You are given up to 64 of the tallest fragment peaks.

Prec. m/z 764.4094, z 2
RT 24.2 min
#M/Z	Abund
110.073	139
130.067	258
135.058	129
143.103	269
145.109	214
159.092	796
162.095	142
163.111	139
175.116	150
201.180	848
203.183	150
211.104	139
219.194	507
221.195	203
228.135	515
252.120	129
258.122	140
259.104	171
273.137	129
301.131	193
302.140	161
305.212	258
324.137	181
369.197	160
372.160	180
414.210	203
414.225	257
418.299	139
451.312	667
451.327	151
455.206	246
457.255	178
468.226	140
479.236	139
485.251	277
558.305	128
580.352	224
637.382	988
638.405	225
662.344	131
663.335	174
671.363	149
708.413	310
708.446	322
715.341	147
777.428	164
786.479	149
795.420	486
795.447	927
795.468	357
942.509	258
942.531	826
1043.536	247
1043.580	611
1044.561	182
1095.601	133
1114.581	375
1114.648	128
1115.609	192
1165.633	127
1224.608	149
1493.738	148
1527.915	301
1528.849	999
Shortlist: {"LNWATFSAGEK(itraq8)": "99%"}
Modifications: an iTRAQ 8-plex tag on K11
Elemental formula: C63[13C]7H106N17[15N]O20
Precursor error: +0.4 ppm
Matched intensity: 39%
Neutral mass: 1526.804 Da
Residues whose order the peaks leave open: L1-N2
Ions assigned: y1 (451.312); y2 (580.352); y3 (637.382); y4 (708.413); y5 (795.447); y6 (942.509); y7 (1043.580); y8 (1114.581); b2 (228.135); b3 (414.210); b4 (485.251); y5-H2O (777.428); b2-NH3 (211.104); b4-NH3 (468.226); b6-H2O (715.341); a4 (457.255); immonium W (159.092); tag ion (305.212)

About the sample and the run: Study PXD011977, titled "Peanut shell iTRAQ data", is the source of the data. The sample was sourced from Arachis hypogaea. Experimental condition: run type: fraction series; material: shell; extract: high-pH reversed-phase peptide fraction; itraq channels: mixed treatment conditions. Protease used: trypsin. Which instrument? TripleTOF 5600.